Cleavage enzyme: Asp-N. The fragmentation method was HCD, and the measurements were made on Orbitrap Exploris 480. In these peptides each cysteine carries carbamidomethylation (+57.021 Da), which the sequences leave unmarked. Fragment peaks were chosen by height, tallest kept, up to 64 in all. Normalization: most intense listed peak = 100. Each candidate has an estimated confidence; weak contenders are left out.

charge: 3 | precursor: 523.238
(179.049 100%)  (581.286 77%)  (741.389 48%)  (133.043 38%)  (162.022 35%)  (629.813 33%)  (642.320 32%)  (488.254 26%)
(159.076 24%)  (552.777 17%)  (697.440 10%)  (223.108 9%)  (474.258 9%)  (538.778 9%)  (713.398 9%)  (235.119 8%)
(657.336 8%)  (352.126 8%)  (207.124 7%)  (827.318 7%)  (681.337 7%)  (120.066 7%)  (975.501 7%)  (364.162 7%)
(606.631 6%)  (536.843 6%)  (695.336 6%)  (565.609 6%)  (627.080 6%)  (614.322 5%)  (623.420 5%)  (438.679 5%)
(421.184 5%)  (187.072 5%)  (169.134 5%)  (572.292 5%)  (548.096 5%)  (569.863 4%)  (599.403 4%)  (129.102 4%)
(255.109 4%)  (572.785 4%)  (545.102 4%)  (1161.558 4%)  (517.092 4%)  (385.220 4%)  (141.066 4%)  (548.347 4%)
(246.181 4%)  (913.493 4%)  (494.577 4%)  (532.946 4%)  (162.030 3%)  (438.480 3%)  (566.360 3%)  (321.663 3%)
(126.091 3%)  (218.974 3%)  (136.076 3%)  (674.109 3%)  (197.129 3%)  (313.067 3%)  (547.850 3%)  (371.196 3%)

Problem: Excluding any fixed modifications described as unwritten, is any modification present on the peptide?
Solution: No, none to report.

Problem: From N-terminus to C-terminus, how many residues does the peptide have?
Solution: Peptide length = 13 residues.

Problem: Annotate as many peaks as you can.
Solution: 133.043 = immonium C(cam), 159.076 = internal EG-CO, 169.134 = internal VP-CO, 179.049 = y1, 187.072 = internal EG, 197.129 = internal VP, 207.124 = internal PH-CO, 235.119 = internal PH, 255.109 = b2-NH3, 321.663 = b5^2, 364.162 = internal PHE, 371.196 = b6^2, 385.220 = b3, 421.184 = internal PHEG, 488.254 = b8^2, 552.777 = b9^2, 581.286 = b10^2, 614.322 = a5, 629.813 = b11^2, 642.320 = b5, 695.336 = b12^2, 713.398 = a6, 741.389 = b6, 827.318 = y7, 975.501 = b8, 1161.558 = b10

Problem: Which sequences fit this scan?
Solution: DRLQEVPHEGPMC [near certain, 99%]

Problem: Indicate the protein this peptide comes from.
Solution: Serine/threonine-protein phosphatase (LOC113499516, A0A7E5W6G5), residues 184 to 196.

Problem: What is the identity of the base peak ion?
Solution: That peak, m/z 179.049, is y1: the last residue (C), charge 1+.

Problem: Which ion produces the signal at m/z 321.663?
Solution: The peak at m/z 321.663 is the ion b5^2, which here means the first 5 residues (DRLQE), charge 2+.